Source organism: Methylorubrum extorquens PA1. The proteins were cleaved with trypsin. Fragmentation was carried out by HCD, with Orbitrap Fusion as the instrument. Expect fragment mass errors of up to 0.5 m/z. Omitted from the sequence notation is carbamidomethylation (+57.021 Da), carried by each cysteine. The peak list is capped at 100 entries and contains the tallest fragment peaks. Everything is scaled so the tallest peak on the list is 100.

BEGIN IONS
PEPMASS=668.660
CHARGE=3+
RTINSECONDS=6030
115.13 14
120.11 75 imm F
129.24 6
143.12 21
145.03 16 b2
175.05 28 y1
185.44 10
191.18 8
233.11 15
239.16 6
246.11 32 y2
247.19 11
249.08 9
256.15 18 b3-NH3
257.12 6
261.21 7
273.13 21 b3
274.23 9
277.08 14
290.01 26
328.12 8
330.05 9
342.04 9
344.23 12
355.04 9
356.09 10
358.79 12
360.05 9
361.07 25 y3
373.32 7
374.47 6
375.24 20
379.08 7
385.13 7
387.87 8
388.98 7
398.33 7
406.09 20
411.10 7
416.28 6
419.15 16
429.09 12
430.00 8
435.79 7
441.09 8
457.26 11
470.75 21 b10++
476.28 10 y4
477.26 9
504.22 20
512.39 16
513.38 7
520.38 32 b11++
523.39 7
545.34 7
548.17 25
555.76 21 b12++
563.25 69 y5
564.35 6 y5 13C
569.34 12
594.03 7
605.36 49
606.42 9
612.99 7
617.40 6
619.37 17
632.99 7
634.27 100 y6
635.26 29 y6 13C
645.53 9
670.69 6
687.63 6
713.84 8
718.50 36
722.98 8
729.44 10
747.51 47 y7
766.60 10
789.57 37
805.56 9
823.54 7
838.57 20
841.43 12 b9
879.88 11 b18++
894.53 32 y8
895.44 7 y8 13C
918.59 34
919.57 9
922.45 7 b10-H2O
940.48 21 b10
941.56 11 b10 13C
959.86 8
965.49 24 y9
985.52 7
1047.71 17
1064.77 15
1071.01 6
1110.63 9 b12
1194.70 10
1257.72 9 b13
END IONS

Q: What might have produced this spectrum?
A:
- SGQPDDIAGVVAFLASDDAR (very strong, 99%)

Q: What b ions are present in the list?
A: b2, b3, b9, b10, b11, b12, b13 and b18.

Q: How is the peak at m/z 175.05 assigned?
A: m/z 175.05 = y1; the last residue (R), charge 1+.